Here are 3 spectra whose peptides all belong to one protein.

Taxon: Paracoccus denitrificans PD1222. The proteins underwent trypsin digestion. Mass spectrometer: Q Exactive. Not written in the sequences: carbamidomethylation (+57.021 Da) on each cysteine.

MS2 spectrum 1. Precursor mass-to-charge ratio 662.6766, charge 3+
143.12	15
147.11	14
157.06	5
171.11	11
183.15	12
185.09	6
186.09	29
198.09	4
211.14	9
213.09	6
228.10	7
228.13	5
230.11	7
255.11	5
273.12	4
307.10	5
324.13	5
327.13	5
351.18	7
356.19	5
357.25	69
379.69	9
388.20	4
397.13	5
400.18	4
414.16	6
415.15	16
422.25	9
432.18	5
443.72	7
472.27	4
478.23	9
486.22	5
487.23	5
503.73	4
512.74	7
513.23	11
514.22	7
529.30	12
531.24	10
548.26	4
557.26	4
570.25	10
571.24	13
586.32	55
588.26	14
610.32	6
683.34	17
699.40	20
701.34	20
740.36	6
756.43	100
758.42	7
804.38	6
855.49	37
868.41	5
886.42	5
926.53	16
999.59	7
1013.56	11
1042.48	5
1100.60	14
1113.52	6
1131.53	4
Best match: QTSDVGLGQSSAVGIGGDPIK
Assignment confidence: very strong, 99%
Not ruled out: none found
Fragment annotation:
internal GL-CO 143.12
y1 147.11
internal GL 171.11
internal PI-CO 183.15
internal GQ 186.09
internal PI 211.14
b2-NH3 213.09
internal GLG 228.13
b2 230.11
internal GQS-H2O 255.11
internal GQS 273.12
internal GGDP 327.13
internal GLGQ 356.19
y3 357.25
b4-H2O 414.16
b4-NH3 415.15
b4 432.18
y4 472.27
b5-H2O 513.23
b5-NH3 514.22
y5 529.30
b5 531.24
b6-H2O 570.25
b6-NH3 571.24
y6 586.32
b6 588.26
b7-H2O 683.34
y7 699.40
b7 701.34
b8-H2O 740.36
y8 756.43
y9 855.49
b9-H2O 868.41
b9 886.42
y10 926.53
y11 1013.56
b11-H2O 1042.48
y12 1100.60
b12-H2O 1113.52
b12 1131.53

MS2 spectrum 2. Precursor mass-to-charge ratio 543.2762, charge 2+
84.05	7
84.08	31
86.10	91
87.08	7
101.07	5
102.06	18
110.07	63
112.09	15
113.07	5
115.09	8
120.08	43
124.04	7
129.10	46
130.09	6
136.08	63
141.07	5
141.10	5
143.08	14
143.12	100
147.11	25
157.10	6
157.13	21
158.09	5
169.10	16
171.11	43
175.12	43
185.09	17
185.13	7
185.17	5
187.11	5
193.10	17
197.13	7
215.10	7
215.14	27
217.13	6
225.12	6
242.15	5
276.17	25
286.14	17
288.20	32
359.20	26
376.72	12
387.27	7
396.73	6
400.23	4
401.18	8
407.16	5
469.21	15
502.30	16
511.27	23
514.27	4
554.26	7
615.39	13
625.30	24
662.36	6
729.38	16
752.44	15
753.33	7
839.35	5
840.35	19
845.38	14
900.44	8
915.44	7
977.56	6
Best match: GM[+15.9949]EHIDVLR
Assignment confidence: very strong, 99%
Not ruled out: none found
Fragment annotation:
immonium E-H2O 84.05
immonium L/I 86.10
immonium E 102.06
immonium H 110.07
immonium R-NH3 112.09
b2-CH4SO 141.07
y1-NH3 158.09
y1 175.12
y2 288.20
y6++ 376.72
y3 387.27
y4 502.30
precursor-CH4SO++ 511.27
y5 615.39
y6 752.44

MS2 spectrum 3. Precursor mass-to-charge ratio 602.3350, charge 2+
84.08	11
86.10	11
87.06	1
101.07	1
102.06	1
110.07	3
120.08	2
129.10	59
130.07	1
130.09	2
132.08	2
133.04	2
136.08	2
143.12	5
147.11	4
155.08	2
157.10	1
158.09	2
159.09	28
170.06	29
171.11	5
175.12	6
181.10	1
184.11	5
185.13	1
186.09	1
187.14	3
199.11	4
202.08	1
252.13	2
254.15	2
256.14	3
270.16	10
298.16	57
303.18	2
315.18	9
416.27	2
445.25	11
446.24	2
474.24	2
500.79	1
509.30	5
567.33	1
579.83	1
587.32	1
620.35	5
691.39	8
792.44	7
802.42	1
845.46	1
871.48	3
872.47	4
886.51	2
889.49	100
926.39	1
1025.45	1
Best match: WKPTAGFIAGR
Assignment confidence: very strong, 99%
Not ruled out: none found
Fragment annotation:
immonium K-NH3 84.08
immonium L/I 86.10
immonium F 120.08
y1-NH3 158.09
immonium W 159.09
internal PT-CO 171.11
y1 175.12
internal PT-H2O 181.10
internal IA 185.13
internal PT 199.11
b2-NH3 298.16
y3 303.18
b2 315.18
y4 416.27
y9++ 445.25
internal PTAGF 474.24
y10-NH3++ 500.79
y10++ 509.30
internal PTAGFI 587.32
y6 620.35
y7 691.39
y8 792.44
y9-H2O 871.48
y9 889.49

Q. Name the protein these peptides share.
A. Succinate--CoA ligase [ADP-forming] subunit alpha (sucD, A1AZH6).

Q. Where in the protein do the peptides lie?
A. QTSDVGLGQSSAVGIGGDPIK (164-184), GMEHIDVLR (185-193), WKPTAGFIAGR (231-241).

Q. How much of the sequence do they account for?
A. 41 of 294 amino acid residues (14%).